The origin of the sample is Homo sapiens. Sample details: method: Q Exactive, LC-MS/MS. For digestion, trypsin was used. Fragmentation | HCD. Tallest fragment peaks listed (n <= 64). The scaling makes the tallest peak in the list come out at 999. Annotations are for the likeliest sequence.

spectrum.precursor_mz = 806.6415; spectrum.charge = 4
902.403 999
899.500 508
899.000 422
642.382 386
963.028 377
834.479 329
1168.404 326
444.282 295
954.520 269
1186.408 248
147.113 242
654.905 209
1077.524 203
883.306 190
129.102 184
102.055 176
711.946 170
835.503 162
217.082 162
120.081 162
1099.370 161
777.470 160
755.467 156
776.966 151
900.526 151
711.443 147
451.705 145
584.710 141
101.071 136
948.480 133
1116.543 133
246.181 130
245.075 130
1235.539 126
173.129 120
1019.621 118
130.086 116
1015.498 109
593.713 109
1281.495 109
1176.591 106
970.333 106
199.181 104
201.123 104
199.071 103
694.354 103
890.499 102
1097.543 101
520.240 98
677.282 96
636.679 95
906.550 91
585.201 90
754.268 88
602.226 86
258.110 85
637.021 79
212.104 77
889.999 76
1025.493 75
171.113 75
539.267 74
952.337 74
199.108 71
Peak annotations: 899.500 is y16^2 13C; 899.000 is y16^2; 642.382 is y6; 963.028 is y17^2; 834.479 is y15^2; 1168.404 is b10-H2O; 444.282 is y4; 954.520 is y17-NH3^2; 1186.408 is b10; 147.113 is y1; 654.905 is y12^2; 883.306 is b7; 129.102 is y1-H2O; 102.055 is imm. E; 711.946 is y13^2 13C; 217.082 is a2; 1099.370 is b9; 777.470 is y14^2 13C; 755.467 is y7; 776.966 is y14^2; 711.443 is y13^2; 584.710 is b10-H2O^2; 101.071 is imm. Q; 246.181 is y2; 245.075 is b2; 173.129 is int. SL-CO; 130.086 is y1-NH3; 593.713 is b10^2; 1281.495 is b11-H2O; 970.333 is b8; 201.123 is int. SL; 890.499 is y16-H2O^2 13C; 585.201 is b10-NH3^2; 754.268 is b6; 258.110 is int. QE; 889.999 is y16-H2O^2; 171.113 is int. LG; 952.337 is b8-H2O; 199.108 is int. PT
Proposed peptide: DEENHEESESLQEDMLGNRLLLPTPTVK
Posterior probability: 99%
Modified residues: none
Molecular formula: C135H219N37O52S
Calculated monoisotopic mass: 3222.5351 Da
Precursor error: +0.6 ppm
Bonds covered: 17 of 27
Organism: Homo sapiens
Measured neutral mass: 3222.537 Da